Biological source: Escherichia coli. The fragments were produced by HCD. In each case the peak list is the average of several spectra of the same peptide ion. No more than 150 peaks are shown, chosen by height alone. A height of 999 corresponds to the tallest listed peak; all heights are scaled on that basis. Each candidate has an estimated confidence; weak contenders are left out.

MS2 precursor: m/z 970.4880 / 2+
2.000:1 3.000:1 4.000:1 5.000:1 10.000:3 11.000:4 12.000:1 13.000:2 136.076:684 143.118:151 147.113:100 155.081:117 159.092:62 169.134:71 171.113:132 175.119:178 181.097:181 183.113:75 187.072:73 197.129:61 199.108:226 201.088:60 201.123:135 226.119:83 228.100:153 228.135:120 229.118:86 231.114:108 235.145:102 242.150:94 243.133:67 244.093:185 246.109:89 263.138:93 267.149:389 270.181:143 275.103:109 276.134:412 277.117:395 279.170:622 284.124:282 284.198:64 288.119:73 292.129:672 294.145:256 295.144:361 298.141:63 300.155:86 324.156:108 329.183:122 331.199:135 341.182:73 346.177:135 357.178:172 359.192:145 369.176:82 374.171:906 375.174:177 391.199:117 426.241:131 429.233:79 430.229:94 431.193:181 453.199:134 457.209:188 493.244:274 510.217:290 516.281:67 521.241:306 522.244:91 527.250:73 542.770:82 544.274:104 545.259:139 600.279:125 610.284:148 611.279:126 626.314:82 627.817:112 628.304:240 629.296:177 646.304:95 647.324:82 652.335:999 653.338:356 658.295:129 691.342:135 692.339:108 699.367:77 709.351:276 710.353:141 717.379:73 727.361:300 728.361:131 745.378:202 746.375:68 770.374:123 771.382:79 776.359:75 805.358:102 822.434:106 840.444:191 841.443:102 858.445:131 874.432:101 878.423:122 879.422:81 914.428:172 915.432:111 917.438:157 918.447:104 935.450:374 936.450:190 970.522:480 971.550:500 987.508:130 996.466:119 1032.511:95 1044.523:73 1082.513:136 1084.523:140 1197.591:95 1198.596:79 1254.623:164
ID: STGIADTVLFGPEPEFFL (high)
Mods: none
Formula: C92H134N18O28
Calculated monoisotopic mass: 1938.9615 Da
Explained intensity: 43%
Protein: Glutamine synthetase (glnA, P0A9C5)
Fragment matches: b3-H2O 228.100; internal GIA 242.150; b3 246.109; y2 279.170; internal GPE 284.124; internal ADT 288.119; internal IAD 300.155; internal PEP 324.156; a4 331.199; b4-H2O 341.182; internal GIAD 357.178; b4 359.192; internal PEF 374.171; internal PEF M+1 375.174; y3 426.241; internal DTVL 429.233; b5 430.229; internal FGPE 431.193; internal PEPE 453.199; internal PEFF 521.241; internal PEFF M+1 522.244; b6-H2O 527.250; b6 545.259; b7-H2O 628.304; b7-H2O M+1 629.296; b7 646.304; y5 652.335; y5 M+1 653.338; a8 717.379; b8-H2O 727.361; b8-H2O M+1 728.361; b8 745.378; b8 M+1 746.375; b9-H2O 840.444; b9-H2O M+1 841.443; b9 858.445; y7 878.423; y7 M+1 879.422; y8-H2O 917.438; y8-H2O M+1 918.447; y8 935.450; y8 M+1 936.450; b10-H2O 987.508; b11-H2O 1044.523; y9 1082.513